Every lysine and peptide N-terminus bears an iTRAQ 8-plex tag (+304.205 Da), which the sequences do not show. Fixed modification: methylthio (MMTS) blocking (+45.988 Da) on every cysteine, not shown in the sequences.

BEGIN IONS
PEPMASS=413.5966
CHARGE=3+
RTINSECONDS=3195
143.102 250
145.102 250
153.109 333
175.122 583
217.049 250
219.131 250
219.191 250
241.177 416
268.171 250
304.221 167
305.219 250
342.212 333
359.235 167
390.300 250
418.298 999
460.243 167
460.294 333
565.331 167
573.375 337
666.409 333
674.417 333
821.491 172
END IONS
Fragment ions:
- 175.122: y1 +R
- 359.235: y3 +AL
- 460.294: y4 +T
- 573.375: y5 +L
- 674.417: y6 +T
- 821.491: y7 +F
- 418.298: b1 +L
- 666.409: b3 +FT
- 342.212: y3-NH3
- 390.300: a1
Peptide call: LFTLTALR (99%)
Formula: C51[13C]7H99N14[15N]O14
Mass error: -1.7 ppm
Matched intensity: 56%
Bond coverage: 6 of 7
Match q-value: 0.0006
Source protein: Glutamine--tRNA ligase (QARS1, P47897)
Protein positions: 516-523
Protein's organism: Homo sapiens
Neutral mass: 1237.768 Da

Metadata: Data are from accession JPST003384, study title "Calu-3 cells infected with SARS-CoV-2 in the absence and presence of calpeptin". The material is from Homo sapiens. The sample: strain: Calu-3; material: cells. Proteolysis: trypsin. Recorded on TripleTOF 5600.